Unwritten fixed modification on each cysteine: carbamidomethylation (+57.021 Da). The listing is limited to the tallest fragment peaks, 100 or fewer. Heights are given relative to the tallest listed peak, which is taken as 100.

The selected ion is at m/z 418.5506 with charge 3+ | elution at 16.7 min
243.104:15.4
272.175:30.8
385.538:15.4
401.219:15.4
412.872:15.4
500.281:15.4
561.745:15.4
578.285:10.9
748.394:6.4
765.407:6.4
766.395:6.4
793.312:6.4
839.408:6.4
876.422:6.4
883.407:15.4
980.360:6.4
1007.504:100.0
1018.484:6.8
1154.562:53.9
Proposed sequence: VFNQQHVEPR, 99%
Modified residues: none
Formula: C55H84N18O16
Precursor mass error: -1.0 ppm
Share of listed intensity explained: 69%
Bonds covered: 6 of 9
Residues whose order the peaks leave open: N3-Q4, Q5-H6, P9-R10
Assignments:
| m/z | ion |
|---|---|
| 1007.504 | y(8) |
| 1154.562 | y(9) |
| 272.175 | y(2) |
| 401.219 | y(3) |
| 412.872 | precursor-NH3+++ |
| 500.281 | y(4) |
| 765.407 | y(6) |
| 876.422 | y(7)-NH3 |

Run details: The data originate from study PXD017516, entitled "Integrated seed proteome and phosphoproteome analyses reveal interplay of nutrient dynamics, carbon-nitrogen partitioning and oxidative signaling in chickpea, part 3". The sample comes from Cicer arietinum. Cleavage enzyme: trypsin. The instrument in this experiment was TripleTOF 6600.